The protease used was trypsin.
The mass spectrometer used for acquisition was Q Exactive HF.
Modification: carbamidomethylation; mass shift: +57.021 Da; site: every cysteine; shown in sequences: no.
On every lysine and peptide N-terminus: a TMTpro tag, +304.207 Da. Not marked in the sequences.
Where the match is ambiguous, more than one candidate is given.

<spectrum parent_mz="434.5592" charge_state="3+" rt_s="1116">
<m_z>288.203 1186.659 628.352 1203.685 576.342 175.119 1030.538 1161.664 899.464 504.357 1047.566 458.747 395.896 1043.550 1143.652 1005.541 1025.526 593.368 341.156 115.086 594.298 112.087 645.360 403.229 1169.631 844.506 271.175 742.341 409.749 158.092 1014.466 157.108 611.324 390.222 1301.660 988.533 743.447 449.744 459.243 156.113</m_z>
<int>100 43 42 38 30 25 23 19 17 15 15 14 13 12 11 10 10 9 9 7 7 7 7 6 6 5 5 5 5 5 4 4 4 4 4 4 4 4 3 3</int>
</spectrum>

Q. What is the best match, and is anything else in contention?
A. RDS(+79.97)RDIR (99%)

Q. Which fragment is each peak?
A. 112.087 (R-NH3 immonium); 157.108 (y1-H2O); 158.092 (y1-NH3); 175.119 (y1); 271.175 (y2-NH3); 288.203 (y2); 403.229 (y3); 458.747 (b5-H3PO4++); 576.342 (b2); 628.352 (y5-H3PO4); 645.360 (b3-H3PO4); 1014.466 (b5); 1301.660 (parent)

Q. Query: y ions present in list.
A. y1, y2 and y3.